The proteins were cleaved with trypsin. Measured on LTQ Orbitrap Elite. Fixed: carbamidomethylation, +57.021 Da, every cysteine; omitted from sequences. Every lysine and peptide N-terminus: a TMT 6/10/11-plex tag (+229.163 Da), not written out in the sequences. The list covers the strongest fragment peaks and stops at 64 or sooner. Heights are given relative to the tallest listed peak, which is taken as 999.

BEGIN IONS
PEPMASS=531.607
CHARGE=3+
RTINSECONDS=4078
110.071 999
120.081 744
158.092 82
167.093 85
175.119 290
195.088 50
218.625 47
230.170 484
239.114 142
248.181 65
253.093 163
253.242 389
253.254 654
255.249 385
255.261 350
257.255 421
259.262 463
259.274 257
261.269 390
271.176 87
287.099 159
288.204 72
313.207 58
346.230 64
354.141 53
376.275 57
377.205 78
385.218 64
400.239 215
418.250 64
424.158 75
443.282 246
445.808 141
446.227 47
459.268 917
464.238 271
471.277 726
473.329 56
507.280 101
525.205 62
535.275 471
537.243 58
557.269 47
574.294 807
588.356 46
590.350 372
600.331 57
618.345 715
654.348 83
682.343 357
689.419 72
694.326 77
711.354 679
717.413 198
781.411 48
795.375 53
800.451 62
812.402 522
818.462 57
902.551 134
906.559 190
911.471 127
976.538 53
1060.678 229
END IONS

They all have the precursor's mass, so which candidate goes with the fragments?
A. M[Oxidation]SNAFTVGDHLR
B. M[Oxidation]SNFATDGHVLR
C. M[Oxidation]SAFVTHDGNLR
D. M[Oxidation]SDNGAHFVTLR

The answer is M[Oxidation]SAFVTHDGNLR, option C. Matching b and y ions: 4 for A, 4 for B, 12 for C and 4 for D.

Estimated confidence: very high
Fragment annotation: 175.119: y1, 288.204: y2, 459.268: y4, 574.294: y5, 711.354: y6, 812.402: y7, 911.471: y8, 377.205: b1, 464.238: b2, 535.275: b3, 682.343: b4, 781.411: b5, 158.092: y1-NH3, 271.176: y2-NH3, 385.218: y3-NH3, 557.269: y5-NH3, 694.326: y6-NH3, 795.375: y7-NH3, 400.239: b2-CH4SO, 446.227: b2-H2O, 471.277: b3-CH4SO, 618.345: b4-CH4SO, 717.413: b5-CH4SO, 818.462: b6-CH4SO, 507.280: a3, 654.348: a4, 239.114: internal TH, 253.093: internal HD, 287.099: internal DGN, 354.141: internal THD, 424.158: internal HDGN, 110.071: Imm-H, 120.081: Imm-F, 230.170: tag ion